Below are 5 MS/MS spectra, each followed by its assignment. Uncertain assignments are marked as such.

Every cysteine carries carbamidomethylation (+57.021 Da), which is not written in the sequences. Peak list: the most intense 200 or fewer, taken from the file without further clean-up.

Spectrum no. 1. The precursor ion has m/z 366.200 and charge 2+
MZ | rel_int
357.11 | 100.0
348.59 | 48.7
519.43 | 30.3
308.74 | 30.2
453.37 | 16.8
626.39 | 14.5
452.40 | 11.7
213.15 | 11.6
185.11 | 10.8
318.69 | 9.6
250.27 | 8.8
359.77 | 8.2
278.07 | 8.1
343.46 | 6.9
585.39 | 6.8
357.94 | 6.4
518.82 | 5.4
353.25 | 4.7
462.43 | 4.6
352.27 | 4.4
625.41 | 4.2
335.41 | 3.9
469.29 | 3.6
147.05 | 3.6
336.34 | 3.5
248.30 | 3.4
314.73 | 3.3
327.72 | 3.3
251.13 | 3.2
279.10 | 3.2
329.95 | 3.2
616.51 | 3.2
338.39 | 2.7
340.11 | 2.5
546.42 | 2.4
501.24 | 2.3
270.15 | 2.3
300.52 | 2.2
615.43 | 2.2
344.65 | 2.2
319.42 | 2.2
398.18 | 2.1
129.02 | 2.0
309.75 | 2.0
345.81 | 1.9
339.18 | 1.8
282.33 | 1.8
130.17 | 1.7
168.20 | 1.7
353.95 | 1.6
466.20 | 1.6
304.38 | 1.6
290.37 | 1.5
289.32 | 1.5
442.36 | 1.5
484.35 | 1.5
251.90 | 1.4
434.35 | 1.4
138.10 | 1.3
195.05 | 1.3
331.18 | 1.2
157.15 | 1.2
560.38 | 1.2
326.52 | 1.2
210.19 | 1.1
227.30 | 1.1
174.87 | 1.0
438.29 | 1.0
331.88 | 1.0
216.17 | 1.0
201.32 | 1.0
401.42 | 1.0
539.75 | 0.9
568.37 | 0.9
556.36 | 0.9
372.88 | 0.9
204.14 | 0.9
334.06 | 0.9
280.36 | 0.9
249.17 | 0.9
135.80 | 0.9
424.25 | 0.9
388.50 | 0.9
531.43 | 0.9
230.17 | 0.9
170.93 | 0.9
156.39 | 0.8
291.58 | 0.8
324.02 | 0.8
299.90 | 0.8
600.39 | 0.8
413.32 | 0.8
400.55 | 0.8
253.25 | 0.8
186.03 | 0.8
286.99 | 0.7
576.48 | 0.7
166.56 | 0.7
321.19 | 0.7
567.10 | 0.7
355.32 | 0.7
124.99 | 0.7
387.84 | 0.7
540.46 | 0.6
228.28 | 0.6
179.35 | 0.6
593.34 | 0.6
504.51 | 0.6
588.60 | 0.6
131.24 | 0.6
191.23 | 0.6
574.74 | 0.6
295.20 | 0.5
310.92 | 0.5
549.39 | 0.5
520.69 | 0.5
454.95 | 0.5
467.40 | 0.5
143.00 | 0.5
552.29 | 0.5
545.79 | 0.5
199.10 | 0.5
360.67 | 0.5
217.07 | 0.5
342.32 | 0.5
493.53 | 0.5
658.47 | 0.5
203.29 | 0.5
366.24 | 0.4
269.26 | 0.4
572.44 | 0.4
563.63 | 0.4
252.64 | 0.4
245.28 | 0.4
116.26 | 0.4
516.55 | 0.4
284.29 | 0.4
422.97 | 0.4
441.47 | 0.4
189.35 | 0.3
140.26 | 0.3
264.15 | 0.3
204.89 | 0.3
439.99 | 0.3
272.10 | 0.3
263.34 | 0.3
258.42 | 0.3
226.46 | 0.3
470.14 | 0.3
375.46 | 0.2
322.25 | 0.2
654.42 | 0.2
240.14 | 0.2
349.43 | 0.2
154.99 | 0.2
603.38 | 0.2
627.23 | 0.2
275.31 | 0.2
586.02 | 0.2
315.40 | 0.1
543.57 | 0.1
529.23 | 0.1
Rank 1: DPGTLTK
Reliability: favoured
Fragment ions: [(147.05, "y1"), (248.30, "y2"), (462.43, "y4"), (519.43, "y5"), (616.51, "y6"), (308.74, "y6^2+"), (213.15, "b2"), (270.15, "b3"), (585.39, "b6"), (353.25, "b4-H2O"), (185.11, "a2"), (357.11, "p-H2O^2+")]

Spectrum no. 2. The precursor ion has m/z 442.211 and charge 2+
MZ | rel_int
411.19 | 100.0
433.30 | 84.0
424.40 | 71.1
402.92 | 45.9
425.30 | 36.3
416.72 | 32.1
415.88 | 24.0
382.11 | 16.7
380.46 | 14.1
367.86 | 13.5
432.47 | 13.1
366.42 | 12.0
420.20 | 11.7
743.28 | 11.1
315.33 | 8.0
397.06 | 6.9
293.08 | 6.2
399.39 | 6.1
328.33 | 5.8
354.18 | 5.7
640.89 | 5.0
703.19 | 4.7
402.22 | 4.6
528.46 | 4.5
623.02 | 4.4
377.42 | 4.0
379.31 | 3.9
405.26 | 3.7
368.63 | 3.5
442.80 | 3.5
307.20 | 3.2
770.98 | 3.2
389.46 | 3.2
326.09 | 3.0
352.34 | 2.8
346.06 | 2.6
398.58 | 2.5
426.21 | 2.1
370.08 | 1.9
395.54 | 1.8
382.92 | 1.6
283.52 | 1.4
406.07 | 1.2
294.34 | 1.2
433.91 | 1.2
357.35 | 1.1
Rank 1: unidentified

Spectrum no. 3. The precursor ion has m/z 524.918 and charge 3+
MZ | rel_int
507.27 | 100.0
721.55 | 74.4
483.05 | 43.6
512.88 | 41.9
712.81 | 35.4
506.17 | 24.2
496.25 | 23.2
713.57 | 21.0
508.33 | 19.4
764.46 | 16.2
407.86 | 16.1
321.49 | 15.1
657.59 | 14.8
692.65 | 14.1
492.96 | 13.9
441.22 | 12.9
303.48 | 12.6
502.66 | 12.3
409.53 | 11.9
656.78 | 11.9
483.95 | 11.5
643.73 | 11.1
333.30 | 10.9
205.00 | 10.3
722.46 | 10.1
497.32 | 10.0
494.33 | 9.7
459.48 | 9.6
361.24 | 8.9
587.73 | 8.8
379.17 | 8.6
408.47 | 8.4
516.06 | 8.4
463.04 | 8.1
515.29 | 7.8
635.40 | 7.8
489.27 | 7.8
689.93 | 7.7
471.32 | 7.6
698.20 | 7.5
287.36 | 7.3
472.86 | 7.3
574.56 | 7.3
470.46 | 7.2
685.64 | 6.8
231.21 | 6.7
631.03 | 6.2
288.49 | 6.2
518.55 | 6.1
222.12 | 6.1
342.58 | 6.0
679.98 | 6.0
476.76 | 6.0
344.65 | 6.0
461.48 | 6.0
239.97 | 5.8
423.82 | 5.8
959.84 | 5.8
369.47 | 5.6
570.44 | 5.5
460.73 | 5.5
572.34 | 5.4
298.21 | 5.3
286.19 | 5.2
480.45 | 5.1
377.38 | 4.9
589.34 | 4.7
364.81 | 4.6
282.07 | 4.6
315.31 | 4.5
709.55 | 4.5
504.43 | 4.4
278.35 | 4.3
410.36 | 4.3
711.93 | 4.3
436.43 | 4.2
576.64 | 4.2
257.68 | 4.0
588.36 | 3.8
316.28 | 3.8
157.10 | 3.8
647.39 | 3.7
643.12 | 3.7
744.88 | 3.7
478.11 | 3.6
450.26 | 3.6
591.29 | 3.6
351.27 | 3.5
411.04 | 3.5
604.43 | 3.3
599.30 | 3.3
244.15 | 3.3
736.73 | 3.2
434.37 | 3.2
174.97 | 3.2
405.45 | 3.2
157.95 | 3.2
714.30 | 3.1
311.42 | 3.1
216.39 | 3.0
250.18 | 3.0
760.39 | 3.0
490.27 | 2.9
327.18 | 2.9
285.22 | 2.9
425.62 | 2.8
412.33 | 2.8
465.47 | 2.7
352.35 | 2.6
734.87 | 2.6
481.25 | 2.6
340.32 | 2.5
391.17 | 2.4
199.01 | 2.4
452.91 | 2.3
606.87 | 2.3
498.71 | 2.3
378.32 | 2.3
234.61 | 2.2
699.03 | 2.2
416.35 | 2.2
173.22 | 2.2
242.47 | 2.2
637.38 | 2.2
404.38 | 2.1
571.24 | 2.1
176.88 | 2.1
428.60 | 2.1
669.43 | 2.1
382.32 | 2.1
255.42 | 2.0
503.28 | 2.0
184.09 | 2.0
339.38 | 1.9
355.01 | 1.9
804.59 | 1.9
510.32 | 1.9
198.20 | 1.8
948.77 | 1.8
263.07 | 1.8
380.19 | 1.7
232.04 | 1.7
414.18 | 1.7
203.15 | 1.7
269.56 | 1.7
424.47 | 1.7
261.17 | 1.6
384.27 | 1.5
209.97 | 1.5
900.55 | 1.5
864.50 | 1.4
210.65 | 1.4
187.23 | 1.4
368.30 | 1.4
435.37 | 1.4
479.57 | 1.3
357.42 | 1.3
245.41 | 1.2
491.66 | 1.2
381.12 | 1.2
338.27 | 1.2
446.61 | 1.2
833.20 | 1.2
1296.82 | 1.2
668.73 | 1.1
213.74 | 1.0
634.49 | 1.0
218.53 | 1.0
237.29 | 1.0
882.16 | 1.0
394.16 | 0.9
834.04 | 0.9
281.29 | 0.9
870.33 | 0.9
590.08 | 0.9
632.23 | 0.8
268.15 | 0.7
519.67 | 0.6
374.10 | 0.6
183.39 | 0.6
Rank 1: no confident match

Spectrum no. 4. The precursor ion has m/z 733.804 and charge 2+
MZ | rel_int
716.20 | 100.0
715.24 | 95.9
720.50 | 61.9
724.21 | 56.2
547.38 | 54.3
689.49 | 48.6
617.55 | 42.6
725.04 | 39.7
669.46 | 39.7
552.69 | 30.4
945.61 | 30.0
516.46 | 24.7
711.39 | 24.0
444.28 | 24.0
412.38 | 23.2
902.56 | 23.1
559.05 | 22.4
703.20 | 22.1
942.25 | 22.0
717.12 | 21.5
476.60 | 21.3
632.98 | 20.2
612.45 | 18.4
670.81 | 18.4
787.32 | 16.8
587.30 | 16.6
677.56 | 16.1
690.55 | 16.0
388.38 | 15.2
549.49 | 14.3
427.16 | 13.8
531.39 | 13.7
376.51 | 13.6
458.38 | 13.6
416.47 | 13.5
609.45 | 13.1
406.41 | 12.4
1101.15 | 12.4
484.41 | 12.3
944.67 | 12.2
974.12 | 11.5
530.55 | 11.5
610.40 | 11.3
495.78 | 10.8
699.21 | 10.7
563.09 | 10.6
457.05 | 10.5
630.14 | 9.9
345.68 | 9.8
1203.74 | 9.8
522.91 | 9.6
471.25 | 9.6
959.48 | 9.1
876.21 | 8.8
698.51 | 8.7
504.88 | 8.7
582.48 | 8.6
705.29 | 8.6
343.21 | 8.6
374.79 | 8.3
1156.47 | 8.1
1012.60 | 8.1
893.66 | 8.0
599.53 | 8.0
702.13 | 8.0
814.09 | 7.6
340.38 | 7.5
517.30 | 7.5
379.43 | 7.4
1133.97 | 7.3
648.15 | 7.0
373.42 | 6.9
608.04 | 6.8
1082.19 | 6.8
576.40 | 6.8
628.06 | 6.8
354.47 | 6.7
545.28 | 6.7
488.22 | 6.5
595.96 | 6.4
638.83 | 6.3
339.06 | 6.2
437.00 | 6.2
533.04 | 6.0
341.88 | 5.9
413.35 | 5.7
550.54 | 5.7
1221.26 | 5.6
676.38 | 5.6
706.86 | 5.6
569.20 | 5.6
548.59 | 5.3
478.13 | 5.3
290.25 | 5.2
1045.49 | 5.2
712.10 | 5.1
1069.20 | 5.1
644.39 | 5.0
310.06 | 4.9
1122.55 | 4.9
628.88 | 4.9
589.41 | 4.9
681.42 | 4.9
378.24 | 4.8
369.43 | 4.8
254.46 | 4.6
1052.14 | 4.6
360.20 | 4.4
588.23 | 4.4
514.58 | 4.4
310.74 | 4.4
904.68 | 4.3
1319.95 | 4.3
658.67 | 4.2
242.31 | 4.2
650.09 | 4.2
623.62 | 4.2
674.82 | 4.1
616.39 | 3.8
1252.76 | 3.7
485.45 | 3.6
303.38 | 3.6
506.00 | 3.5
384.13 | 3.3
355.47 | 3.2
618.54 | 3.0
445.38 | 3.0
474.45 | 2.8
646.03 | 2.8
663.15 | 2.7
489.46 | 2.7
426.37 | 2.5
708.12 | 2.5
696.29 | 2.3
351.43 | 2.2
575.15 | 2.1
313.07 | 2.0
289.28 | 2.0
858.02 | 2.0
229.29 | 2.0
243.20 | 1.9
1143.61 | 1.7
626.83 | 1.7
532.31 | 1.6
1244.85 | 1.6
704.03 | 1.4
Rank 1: no peptide assigned

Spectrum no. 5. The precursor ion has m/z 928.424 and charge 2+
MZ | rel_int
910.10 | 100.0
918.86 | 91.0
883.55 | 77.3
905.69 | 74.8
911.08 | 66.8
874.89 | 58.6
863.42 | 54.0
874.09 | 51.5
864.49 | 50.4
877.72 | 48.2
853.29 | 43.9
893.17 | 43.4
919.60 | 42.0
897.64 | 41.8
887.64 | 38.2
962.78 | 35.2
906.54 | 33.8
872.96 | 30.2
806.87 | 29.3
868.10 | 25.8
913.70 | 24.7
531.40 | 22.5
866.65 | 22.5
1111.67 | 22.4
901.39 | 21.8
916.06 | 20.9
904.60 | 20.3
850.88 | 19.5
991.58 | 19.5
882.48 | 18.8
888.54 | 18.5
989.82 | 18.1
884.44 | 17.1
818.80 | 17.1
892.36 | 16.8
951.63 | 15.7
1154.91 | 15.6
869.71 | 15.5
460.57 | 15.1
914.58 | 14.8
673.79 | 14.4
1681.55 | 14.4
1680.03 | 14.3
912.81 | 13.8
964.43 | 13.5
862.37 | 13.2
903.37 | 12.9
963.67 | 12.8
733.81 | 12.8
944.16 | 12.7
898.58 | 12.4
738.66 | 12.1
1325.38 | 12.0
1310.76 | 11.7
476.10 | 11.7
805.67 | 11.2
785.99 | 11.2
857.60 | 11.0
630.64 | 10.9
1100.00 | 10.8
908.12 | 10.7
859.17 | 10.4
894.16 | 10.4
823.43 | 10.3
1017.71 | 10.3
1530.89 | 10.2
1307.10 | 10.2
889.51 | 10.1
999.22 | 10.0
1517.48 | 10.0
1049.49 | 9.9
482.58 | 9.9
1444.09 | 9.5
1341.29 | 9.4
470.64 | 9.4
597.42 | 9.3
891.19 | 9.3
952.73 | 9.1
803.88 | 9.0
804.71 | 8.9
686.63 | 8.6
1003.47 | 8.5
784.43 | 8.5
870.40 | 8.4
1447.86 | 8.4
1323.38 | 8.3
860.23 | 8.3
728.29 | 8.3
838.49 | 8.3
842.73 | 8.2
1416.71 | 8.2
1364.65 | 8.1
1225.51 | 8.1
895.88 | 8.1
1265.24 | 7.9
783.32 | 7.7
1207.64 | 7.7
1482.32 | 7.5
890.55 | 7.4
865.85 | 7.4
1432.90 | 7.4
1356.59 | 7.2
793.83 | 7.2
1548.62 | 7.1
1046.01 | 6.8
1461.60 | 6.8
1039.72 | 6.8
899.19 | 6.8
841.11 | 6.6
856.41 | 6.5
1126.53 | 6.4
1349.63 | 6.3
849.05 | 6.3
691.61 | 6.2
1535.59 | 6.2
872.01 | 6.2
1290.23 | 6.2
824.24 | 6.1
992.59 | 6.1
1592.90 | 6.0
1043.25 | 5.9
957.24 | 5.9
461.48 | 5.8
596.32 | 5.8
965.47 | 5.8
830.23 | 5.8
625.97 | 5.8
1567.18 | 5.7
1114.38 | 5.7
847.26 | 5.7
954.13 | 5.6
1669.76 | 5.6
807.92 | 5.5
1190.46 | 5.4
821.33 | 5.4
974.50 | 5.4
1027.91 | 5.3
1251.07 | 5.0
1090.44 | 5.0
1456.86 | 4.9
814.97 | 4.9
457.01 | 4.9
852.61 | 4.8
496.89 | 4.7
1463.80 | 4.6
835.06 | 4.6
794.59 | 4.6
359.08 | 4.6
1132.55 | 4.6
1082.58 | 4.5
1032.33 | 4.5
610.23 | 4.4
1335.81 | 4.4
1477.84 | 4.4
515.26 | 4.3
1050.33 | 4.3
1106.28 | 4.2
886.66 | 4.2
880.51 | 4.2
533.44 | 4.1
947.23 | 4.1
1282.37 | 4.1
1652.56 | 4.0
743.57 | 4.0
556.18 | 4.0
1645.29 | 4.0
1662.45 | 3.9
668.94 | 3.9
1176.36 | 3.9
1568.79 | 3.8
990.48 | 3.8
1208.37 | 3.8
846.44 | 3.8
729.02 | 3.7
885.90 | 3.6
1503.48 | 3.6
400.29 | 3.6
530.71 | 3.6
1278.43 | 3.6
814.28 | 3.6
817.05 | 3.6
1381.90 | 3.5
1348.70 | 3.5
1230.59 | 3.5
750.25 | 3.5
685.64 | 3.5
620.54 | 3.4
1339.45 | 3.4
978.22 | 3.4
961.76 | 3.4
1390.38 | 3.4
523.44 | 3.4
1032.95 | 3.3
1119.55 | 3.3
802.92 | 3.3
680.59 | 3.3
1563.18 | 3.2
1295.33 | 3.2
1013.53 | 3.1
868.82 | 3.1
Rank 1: no reliable match

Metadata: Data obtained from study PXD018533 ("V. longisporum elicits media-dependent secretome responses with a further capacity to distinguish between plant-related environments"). The material is from Verticillium longisporum. Sample details: strain: Vl43; material: culture supernatant (exoproteome); medium: simulated xylem medium; time: 4 days in test medium after 4 days pre-culture. The protease used was trypsin. The peptide ions were fragmented by CID; the mass spectrometer was LTQ Orbitrap Velos. The fragment scans are low resolution (about ±0.5 m/z).